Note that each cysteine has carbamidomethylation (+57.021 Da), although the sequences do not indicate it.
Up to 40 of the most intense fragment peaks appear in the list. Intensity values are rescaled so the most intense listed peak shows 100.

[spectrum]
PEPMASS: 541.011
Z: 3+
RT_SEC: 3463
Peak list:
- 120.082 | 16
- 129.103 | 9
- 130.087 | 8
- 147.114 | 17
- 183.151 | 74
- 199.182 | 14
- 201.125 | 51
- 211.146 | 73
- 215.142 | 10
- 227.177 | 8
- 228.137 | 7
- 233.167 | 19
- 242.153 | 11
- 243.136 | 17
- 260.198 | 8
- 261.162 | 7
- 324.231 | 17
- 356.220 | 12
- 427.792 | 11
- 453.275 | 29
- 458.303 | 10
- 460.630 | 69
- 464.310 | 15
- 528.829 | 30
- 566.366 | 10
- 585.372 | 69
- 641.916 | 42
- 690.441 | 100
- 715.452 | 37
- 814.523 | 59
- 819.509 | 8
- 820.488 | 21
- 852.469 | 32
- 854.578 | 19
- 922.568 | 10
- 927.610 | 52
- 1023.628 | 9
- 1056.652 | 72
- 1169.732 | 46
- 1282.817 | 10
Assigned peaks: y(1) +K 147.114; y(2) +I 260.198; y(4) +PT 458.303; y(6) +TR 715.452; y(7) +V 814.523; y(8) +I 927.610; y(8)^2 464.310; y(9) +E 1056.652; y(9)^2 528.829; y(10) +I 1169.732; y(10)^2 585.372; y(11) +L 1282.817; y(11)^2 641.916; y(12)^2 +P 690.441; y(12)^3 460.630; b(3) +AGI 242.153; y(1)-H2O 129.103; y(1)-NH3 130.087; int. IP-CO 183.151; int. LI-CO 199.182; int. VT 201.125; int. IP 211.146; int. TI 215.142; int. LI 227.177; int. IE 243.136; int. IPL 324.231; int. LIE 356.220; int. PLIE 453.275
Assignment: AGIPLIEIVTRPTIK
Est. probability: 0.99
Next best: -
Modifications: none | Chemical formula: C75H133N19O20 | Theoretical neutral mass: 1619.9974 Da | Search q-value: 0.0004 | Measured neutral mass: 1620.011 Da

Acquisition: Enzyme: trypsin. Fragmentation was carried out by HCD, with Orbitrap Fusion Lumos as the instrument.